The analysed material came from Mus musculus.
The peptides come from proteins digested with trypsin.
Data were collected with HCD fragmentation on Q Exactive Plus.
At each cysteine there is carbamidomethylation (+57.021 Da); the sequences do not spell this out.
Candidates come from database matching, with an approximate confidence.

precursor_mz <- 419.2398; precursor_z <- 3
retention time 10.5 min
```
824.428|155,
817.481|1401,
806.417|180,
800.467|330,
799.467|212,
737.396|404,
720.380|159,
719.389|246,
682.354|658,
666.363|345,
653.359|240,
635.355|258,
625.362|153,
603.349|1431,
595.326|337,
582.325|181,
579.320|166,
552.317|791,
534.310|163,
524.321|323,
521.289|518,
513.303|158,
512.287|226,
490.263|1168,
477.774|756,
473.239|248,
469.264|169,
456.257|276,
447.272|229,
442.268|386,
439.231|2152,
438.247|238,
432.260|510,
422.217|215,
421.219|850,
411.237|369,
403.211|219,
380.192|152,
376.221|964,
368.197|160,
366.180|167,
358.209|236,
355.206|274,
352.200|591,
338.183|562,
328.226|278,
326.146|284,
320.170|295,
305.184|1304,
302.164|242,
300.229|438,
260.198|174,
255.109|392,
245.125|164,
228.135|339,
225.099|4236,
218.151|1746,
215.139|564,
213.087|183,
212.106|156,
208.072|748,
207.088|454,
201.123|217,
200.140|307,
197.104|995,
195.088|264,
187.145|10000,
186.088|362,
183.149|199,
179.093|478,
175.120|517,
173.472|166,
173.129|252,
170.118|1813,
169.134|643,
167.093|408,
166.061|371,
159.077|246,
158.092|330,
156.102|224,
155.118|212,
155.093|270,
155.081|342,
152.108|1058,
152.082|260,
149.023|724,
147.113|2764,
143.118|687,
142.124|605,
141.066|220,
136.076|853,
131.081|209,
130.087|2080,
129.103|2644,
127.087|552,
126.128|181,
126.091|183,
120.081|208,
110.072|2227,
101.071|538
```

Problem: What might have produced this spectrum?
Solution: TLSHK[hydroxyisobutyryl]LNASAK 90%

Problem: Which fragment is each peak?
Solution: a_2 at 187.145 | int(SH) at 225.099 | y_1 at 147.113 | y_1-H2O at 129.103 | imm H at 110.072 | b_4 at 439.231 | y_1-NH3 at 130.087 | y_2 at 218.151 | y_6 at 603.349 | y_7 at 817.481 | y_3 at 305.184 | y_5 at 490.263 | int(SH-CO) at 197.104 | y_4 at 376.221 | b_4-H2O at 421.219 | int(LSHK[hydroxyisobutyryl]) at 552.317 | y_8^2 at 477.774 | int(HK[hydroxyisobutyryl]) at 352.200 | b_2 at 215.139 | int(LSH) at 338.183 | y_9^2 at 521.289 | int(SH-H2O) at 207.088 | int(K[hydroxyisobutyryl]L-CO) at 300.229 | int(K[hydroxyisobutyryl]LN) at 442.268 | a_4 at 411.237 | int(NA) at 186.088 | int(LN) at 228.135 | int(NA-CO) at 158.092 | y_2-H2O at 200.140 | int(LSH-H2O) at 320.170 | int(K[hydroxyisobutyryl]L) at 328.226 | b_5-H2O at 635.355 | y_5-NH3 at 473.239 | int(AS) at 159.077 | b_5 at 653.359 | y_4-H2O at 358.209 | y_9-H2O^2 at 512.287 | int(AS-H2O) at 141.066 | y_2-NH3 at 201.123 | y_7-H2O at 799.467 | int(AS-CO) at 131.081 | y_8-NH3^2 at 469.264 | int(K[hydroxyisobutyryl]LNA) at 513.303

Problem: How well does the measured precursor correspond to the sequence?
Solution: The mass error is +3.5 ppm, as the calculated m/z is 419.2383.